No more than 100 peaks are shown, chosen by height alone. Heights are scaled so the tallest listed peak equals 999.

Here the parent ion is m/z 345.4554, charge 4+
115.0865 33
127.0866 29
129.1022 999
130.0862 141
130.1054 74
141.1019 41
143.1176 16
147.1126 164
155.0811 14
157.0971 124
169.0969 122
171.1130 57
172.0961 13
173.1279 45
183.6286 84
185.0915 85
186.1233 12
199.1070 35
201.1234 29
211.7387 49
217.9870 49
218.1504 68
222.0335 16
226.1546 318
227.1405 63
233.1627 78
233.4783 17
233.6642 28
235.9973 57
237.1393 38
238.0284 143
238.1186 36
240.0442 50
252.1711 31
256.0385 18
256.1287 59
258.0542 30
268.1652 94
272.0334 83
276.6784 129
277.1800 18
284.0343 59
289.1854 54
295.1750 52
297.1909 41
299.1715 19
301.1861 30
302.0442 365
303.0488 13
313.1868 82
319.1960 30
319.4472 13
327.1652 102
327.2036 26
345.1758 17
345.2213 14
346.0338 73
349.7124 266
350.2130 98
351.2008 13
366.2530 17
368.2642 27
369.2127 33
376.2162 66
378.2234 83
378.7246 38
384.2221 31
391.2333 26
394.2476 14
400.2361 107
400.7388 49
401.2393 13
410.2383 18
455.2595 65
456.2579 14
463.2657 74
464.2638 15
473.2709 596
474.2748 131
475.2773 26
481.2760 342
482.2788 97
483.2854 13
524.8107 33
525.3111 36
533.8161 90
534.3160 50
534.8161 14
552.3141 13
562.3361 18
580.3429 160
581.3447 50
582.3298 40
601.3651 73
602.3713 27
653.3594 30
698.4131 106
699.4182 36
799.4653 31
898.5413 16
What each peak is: y1-H2O (129.1022), y5 (473.2709), b5 (481.2760), int PK (226.1546), y7²⁺ (349.7124), y1 (147.1126), b6 (580.3429), y1-NH3 (130.0862), y5 isotope (474.2748), b3²⁺ (157.0971), int PA (169.0969), y8²⁺ (400.2361), y7 (698.4131), int PSAA (327.1652), y7²⁺ isotope (350.2130), b5 isotope (482.2788), int PAV (268.1652), y11²⁺ (533.8161), b2 (185.0915), b3 (313.1868), b5-H2O (463.2657), y1-H2O isotope (130.1054), y6 (601.3651), y2 (218.1504), y4 (376.2162), y5-H2O (455.2595), int PSA (256.1287), int AV (171.1130), y3 (289.1854), b3-H2O (295.1750), y11²⁺ isotope (534.3160), b6 isotope (581.3447), y8²⁺ isotope (400.7388), int PA-CO (141.1019), int KPA (297.1909), y5²⁺ (237.1393), y11-H2O²⁺ isotope (525.3111), y7 isotope (699.4182), int PSA-H2O (238.1186), int TP (199.1070), int PAVT (369.2127), y11-H2O²⁺ (524.8107), y8 (799.4653), int KPSA (384.2221), y6²⁺ (301.1861), y6³⁺ (201.1234), y6 isotope (602.3713), y8-H2O²⁺ (391.2333), int TPK (327.2036), y5 2nd isotope (475.2773), b6-H2O (562.3361), b4 (410.2383), y7³⁺ (233.4783), int AV-CO (143.1176), y9 (898.5413), y11²⁺ 2nd isotope (534.8161), int PKPSAA (552.3141), b5 2nd isotope (483.2854), y8²⁺ 2nd isotope (401.2393)
Sequence: SPKPAVTPKPSAAK
Estimated confidence: 0.99
Could also be: none in contention
Molecular formula: C62H107N17O18 | Mass error: -4.0 ppm | Share of listed intensity explained: 74% | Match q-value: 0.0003 | Precursor neutral mass: 1377.792 Da

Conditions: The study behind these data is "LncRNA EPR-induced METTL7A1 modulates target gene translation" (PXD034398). Biological source: Mus musculus. Cleaved with trypsin. What were the spectra measured on? Q Exactive.